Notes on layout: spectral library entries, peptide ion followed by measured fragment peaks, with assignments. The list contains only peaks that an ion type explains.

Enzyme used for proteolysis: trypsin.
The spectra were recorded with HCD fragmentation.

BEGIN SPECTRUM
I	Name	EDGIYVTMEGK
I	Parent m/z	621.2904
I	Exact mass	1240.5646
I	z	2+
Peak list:
827.398 | 100 = y7
565.266 | 86 = y5
227.067 | 60 = b2-H2O
204.134 | 44 = y2
302.099 | 44 = b3
664.335 | 43 = y6
464.218 | 36 = y4
136.076 | 35 = imm Y
333.178 | 31 = y3
315.167 | 25 = y3-H2O
397.172 | 24 = b4-H2O
245.077 | 18 = b2
102.055 | 16 = a1
997.504 | 15 = y9
364.187 | 14 = internal YVT
235.144 | 14 = internal YV-CO
263.140 | 14 = internal YV
284.089 | 13 = b3-H2O
362.138 | 12 = internal TME
217.082 | 11 = a2
129.103 | 10 = y1-H2O
346.177 | 10 = internal YVT-H2O
205.101 | 10 = internal TM-CO
233.095 | 10 = internal TM
147.113 | 7 = y1
495.228 | 6 = internal YVTM
104.053 | 6 = imm M
809.389 | 6 = y7-H2O
286.140 | 6 = internal DGI
201.124 | 5 = internal VT
560.236 | 5 = b5-H2O
261.091 | 5 = internal ME
547.255 | 4 = y5-H2O
130.086 | 4 = y1-NH3
419.159 | 4 = internal TMEG
646.324 | 4 = y6-H2O
END SPECTRUM
Estimated probability: 99%

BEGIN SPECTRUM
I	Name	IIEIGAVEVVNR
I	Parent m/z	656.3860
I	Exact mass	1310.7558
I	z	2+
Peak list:
843.469 | 100 = y8
1085.595 | 72 = y10
199.181 | 69 = a2
227.176 | 43 = b2
175.119 | 39 = y1
956.552 | 39 = y9
356.218 | 27 = b3
786.450 | 23 = y7
616.339 | 19 = y5
272.136 | 19 = y2-NH3
715.410 | 17 = y6
487.299 | 14 = y4
1067.578 | 11 = y10-H2O
289.162 | 11 = y2
158.092 | 7 = y1-NH3
112.087 | 7 = imm R-NH3
413.238 | 5 = internal IEIG
826.437 | 5 = y8-NH3
END SPECTRUM
Estimated probability: 99%

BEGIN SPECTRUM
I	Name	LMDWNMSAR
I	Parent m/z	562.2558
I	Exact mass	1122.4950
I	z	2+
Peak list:
879.378 | 100 = y7
217.137 | 67 = a2
764.352 | 54 = y6
578.272 | 36 = y5
1010.419 | 30 = y8
175.119 | 27 = y1
159.092 | 25 = imm W
464.229 | 14 = y4
104.053 | 12 = imm M
333.188 | 11 = y3
245.132 | 10 = b2
360.159 | 9 = b3
274.119 | 9 = internal DW-CO
416.156 | 8 = internal DWN
302.114 | 7 = internal DW
246.156 | 6 = y2
158.093 | 5 = y1-NH3
862.351 | 5 = y7-NH3
247.075 | 5 = internal MD
316.161 | 4 = y3-NH3
861.371 | 4 = y7-H2O
547.198 | 3 = internal MDWN
301.129 | 3 = internal WN
229.130 | 3 = y2-NH3
112.087 | 3 = imm R-NH3
END SPECTRUM
Estimated probability: 99%